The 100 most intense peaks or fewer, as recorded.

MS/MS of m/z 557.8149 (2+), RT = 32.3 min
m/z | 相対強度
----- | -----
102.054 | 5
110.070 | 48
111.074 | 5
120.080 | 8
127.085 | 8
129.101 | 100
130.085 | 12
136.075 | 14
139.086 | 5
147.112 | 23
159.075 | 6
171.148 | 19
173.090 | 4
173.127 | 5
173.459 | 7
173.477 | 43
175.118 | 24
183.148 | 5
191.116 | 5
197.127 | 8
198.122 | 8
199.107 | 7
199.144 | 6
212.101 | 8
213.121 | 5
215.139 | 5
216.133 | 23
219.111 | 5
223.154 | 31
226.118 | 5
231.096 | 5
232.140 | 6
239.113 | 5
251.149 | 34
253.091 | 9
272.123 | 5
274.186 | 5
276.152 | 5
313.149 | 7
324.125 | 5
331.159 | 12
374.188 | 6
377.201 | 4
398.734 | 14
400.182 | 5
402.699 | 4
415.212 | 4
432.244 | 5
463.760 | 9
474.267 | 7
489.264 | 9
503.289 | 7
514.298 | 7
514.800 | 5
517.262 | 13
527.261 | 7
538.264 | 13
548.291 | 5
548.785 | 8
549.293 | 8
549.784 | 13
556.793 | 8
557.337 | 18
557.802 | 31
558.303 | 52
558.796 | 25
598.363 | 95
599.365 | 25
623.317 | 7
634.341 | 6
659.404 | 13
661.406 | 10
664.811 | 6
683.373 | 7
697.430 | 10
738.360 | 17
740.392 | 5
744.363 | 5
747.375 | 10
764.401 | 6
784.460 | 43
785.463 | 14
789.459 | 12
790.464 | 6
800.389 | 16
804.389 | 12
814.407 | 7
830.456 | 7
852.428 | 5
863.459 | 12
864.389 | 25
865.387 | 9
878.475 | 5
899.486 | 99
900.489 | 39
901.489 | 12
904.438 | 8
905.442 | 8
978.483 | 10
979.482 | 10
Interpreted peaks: y1 = 175.118; b2-H2O = 198.122; b2-NH3 = 199.107; b2 = 216.133; y2 = 274.186; b3-H2O = 313.149; b3 = 331.159; b4-H2O = 400.182; a5 = 489.264; y9²⁺ = 514.298; y9²⁺+i = 514.800; b5 = 517.262; y5 = 598.363; y5+i = 599.365; y6 = 697.430; y7 = 784.460; y7+i = 785.463; y8 = 899.486; y8+i = 900.489; y8+2i = 901.489
Leading candidate: SKDSVPNLVR
Certainty: 0.99
Modifications: none
Chemical formula: C47H83N15O16
Precursor mass error: +0.9 ppm
Matched intensity: 32%
Bonds covered: 7 of 9
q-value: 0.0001
Observed mass: 1113.615 Da

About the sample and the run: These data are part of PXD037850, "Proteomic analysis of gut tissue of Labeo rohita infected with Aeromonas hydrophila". The sample was prepared from Labeo rohita. Experimental condition: material: intestine tissue; treatment: vehicle (PBS injection); time: 48 hours post infection. Proteins were digested with trypsin. The mass spectrometer used was Orbitrap Fusion, with HCD as the fragmentation method.